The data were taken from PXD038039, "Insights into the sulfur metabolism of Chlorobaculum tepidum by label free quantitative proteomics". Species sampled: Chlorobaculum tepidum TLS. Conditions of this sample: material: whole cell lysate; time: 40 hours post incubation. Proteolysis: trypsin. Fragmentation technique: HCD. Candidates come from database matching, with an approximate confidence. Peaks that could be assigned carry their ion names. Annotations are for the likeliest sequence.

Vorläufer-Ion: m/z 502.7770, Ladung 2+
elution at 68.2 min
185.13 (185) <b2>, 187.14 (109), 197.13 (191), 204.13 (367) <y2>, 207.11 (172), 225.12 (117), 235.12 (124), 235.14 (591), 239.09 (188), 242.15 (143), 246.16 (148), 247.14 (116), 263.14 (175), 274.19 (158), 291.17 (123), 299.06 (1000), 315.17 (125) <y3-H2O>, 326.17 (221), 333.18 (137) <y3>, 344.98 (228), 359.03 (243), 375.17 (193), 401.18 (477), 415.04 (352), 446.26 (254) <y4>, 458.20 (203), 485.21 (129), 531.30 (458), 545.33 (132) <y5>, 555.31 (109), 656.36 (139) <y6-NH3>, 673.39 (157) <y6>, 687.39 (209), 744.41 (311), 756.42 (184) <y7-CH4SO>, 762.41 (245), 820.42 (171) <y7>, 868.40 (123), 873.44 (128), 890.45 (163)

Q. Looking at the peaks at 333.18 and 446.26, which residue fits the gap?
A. Observed 113.08, residue mass 113.08, matched to leucine or isoleucine (L/I).

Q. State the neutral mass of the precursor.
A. M = (m/z − 1.00728) × 2 = 1003.539 Da.

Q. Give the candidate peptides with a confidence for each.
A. ALM(ox)QVIEGK
Confidence in the match: 0.99

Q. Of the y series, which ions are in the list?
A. y2, y3, y4, y5, y6 and y7.

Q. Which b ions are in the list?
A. b2.

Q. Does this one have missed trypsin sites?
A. It has none.

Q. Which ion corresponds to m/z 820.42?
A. At m/z 820.42: y7, corresponding to the last 7 residues (MQVIEGK), charge 1+.